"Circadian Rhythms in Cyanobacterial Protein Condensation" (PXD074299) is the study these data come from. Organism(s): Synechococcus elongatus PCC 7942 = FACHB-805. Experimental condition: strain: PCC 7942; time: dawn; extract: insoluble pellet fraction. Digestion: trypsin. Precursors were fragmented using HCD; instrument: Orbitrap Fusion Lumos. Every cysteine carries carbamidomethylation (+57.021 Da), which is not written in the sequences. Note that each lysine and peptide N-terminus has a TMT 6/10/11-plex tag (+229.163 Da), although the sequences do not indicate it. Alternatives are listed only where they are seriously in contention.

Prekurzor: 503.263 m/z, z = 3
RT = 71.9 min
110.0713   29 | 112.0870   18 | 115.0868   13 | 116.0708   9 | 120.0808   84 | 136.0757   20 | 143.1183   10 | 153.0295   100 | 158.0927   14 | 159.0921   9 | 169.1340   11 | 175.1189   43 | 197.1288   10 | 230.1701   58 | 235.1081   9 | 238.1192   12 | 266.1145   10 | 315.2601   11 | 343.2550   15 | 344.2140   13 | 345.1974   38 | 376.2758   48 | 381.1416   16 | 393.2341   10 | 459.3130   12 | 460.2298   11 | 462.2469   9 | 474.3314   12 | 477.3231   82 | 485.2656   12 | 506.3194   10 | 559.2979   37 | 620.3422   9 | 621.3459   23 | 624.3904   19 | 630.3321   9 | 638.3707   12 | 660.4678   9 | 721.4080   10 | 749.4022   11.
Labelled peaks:
immonium R-NH3: 112.0870
immonium Y: 136.0757
y1-NH3: 158.0927
immonium W: 159.0921
y1: 175.1189
whole tag: 230.1701
b1: 393.2341
y3: 462.2469
b2: 506.3194
y4: 559.2979
b3: 621.3459
y5: 630.3321
a4: 721.4080
b4: 749.4022
Shortlist:
- YLDQEAPWTR (confidence 0.99)
Modifications: only the fixed ones | Molecular formula: C66[13C]4H103N16[15N]O20 | Calculated mass: 1506.7670 Da | Intensity explained: 31% | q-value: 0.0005 | Taxon: Synechococcus elongatus | Residues whose order the peaks leave open: W8-T9